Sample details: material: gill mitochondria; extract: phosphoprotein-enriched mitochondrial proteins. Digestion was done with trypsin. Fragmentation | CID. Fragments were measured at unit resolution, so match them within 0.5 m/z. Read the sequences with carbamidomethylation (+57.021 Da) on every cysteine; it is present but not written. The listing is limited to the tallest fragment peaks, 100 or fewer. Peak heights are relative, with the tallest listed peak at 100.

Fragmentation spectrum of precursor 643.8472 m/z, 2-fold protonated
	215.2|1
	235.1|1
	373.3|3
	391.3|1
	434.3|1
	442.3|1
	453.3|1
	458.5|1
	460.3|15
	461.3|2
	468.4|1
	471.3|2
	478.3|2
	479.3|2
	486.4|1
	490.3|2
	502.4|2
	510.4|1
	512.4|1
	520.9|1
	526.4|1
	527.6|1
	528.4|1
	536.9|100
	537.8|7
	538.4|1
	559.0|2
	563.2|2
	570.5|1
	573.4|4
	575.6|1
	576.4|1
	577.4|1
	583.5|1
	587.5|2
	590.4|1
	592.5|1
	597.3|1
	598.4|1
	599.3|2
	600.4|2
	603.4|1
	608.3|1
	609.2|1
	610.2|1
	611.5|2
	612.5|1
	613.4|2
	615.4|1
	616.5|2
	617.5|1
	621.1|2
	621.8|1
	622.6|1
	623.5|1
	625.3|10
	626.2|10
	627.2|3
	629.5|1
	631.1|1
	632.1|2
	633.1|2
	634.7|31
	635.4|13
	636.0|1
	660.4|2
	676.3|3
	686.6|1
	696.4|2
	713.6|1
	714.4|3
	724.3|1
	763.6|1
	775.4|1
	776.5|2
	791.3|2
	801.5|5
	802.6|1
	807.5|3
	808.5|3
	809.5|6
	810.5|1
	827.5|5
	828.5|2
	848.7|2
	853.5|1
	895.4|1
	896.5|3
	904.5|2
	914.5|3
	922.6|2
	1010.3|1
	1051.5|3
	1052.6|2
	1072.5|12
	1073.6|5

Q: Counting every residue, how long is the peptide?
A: 12 amino acid residues.

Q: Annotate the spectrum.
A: y10++ (536.9), b6 (611.5), b6 13C (612.5), precursor-H2O++ (634.7), y6 (676.3), a7 (696.4), y10 (1072.5), y10 13C (1073.6)

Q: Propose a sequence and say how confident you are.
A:
* LTPAEVIETEGK, 95%